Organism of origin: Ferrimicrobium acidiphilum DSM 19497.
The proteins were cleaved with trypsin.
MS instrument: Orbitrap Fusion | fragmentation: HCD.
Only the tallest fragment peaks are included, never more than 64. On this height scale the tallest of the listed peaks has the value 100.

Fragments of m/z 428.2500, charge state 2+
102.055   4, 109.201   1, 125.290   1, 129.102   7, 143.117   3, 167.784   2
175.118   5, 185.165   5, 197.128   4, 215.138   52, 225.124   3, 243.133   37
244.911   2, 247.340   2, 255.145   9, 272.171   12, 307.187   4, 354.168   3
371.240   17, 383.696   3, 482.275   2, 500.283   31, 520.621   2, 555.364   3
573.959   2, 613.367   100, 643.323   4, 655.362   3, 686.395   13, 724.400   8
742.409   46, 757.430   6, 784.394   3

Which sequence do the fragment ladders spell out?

Neutral precursor mass: 854.485 Da, from m/z 428.2500 at charge 2+.

The y-ion series, read from the C-terminus, with a start of 19.018 (water plus a proton):
y1 175.118: +156.100 = R
y2 272.171: +97.053 = P
y3 371.240: +99.069 = V
y4 500.283: +129.043 = E
y5 613.367: +113.084 = L/I
y6 742.409: +129.042 = E
Step from the last y ion to MH+: 113.08 = L/I

The matched peptide reads IEIEVPR and has a calculated mass of 854.486 Da. The mass differences alone cannot distinguish L from I.

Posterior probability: 0.99
Peak labels:
* 175.118 = y1
* 272.171 = y2
* 371.240 = y3
* 500.283 = y4
* 613.367 = y5
* 307.187 = y5²⁺
* 742.409 = y6
* 243.133 = b2
* 255.145 = y2-NH3
* 482.275 = y4-H2O
* 724.400 = y6-H2O
* 225.124 = b2-H2O
* 215.138 = a2
* 197.128 = internal-VP
* 102.055 = imm E